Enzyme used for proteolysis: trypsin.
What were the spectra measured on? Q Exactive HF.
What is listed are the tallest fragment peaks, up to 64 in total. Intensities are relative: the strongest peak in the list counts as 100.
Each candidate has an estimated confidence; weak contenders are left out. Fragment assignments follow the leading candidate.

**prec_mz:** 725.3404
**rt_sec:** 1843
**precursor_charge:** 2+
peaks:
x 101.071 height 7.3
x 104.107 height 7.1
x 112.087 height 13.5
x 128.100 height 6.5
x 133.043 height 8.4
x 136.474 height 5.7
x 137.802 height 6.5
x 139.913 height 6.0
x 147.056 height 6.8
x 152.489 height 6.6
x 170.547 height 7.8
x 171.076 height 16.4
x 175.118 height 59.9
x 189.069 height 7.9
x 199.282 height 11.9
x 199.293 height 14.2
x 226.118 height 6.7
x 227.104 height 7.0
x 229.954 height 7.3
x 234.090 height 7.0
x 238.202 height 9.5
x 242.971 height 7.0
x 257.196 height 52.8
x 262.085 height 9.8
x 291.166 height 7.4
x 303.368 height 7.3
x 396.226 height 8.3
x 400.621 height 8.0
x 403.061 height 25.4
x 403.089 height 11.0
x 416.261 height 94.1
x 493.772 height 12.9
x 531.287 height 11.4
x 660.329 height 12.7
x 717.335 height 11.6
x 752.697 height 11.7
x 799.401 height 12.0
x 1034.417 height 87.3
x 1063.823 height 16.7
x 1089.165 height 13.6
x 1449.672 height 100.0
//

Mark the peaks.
{"101.071": "immonium Q", "112.087": "immonium R-NH3", "133.043": "a1", "175.118": "y1", "234.090": "a2", "262.085": "b2", "416.261": "y3", "493.772": "y8^2", "531.287": "y4", "660.329": "y5", "799.401": "y6-NH3", "1034.417": "b9", "1449.672": "p"}

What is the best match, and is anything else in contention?
C[Carbamidomethyl]TSDGLREDLQR
Conf.: very high
Close rivals: none close

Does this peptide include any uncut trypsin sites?
The chain stayed uncut after R7, which makes 1.

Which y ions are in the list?
y1, y3, y4, y5 and y8.

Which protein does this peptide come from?
Tyrosinase_Cu-bd domain-containing protein (A0A5K4F665), residues 1741 to 1752 (shared; other genes: 1).